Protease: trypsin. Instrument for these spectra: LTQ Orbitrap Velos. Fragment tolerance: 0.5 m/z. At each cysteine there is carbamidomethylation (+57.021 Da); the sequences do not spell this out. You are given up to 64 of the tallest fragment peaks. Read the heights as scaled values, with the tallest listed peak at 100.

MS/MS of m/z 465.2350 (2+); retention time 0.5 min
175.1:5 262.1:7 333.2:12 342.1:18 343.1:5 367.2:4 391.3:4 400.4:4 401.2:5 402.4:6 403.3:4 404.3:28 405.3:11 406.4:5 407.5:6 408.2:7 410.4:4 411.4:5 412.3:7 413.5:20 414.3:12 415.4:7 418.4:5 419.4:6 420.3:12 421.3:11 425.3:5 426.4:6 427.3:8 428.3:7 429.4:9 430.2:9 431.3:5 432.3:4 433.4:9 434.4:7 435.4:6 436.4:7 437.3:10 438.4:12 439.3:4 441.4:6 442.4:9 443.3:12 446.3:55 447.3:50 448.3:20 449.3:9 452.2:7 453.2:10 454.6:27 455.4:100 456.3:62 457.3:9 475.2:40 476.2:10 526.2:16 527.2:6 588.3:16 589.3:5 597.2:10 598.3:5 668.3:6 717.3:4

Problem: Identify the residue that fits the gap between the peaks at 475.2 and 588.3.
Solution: The two peaks differ by 113.1; this matches leucine or isoleucine (L/I), residue mass 113.1.

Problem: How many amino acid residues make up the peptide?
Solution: Length: 9 residues.

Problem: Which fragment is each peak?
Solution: y1 +R = 175.1; y2 +S = 262.1; y3 +A = 333.2; y4 +A = 404.3; y5 +A = 475.2; y6 +L = 588.3; y7 +E = 717.3; b3 +DPE = 342.1; b4 +L = 455.4; b5 +A = 526.2; b6 +A = 597.2; b7 +A = 668.3; y4 isotope = 405.3; y5 isotope = 476.2; b5 isotope = 527.2; y6 isotope = 589.3; b6 isotope = 598.3

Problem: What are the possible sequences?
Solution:
1) DPELAAASR (confident)

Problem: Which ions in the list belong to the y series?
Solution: y1, y2, y3, y4, y5, y6 and y7.